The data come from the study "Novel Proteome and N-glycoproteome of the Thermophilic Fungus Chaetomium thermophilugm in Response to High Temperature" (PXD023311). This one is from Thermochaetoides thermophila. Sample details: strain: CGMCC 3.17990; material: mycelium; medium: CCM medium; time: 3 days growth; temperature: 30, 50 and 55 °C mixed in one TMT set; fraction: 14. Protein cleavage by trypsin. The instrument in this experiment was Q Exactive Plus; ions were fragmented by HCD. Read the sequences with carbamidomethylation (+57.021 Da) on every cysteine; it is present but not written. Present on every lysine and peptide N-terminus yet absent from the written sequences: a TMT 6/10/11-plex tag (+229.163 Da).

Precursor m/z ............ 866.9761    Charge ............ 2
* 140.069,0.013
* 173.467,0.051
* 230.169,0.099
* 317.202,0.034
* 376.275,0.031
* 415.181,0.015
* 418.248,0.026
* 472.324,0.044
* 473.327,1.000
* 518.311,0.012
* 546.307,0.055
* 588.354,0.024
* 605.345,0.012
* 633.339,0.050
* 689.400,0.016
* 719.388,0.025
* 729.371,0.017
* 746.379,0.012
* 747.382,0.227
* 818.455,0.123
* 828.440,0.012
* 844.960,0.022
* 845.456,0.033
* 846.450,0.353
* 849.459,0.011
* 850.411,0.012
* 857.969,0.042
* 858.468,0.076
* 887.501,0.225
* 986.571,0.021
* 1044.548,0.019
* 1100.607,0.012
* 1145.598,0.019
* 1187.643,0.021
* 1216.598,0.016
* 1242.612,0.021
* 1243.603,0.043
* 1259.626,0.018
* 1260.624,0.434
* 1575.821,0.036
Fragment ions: {"376.275": "y1 +K", "473.327": "y2 +P", "588.354": "y3 +D", "689.400": "y4 +T", "887.501": "y6 +PT", "986.571": "y7 +V", "1100.607": "y8 +N", "1187.643": "y9 +S", "317.202": "b1 +S", "418.248": "b2 +T", "546.307": "b3 +Q", "633.339": "b4 +S", "747.382": "b5 +N", "846.450": "b6 +V", "1044.548": "b8 +PT", "1145.598": "b9 +T", "1260.624": "b10 +D", "729.371": "b5-H2O", "828.440": "b6-H2O", "1242.612": "b10-H2O", "1243.603": "b10-NH3", "518.311": "a3", "605.345": "a4", "719.388": "a5", "818.455": "a6", "857.969": "p-H2O++", "858.468": "p-NH3++", "415.181": "int PTTD", "230.169": "intact tag"}
Candidate sequences:
1. STQSNVPTTDPK | 99%
Modifications: only the fixed ones | Chemical formula: C68[13C]8H127N17[15N]2O26 | Calculated mass: 1731.9409 Da | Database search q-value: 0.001 | Protein's organism: Chaetomium thermophilum | Measured neutral mass: 1731.938 Da | Termini: one end was not made by the enzyme | Order not fixed by the main ion series: P7-T8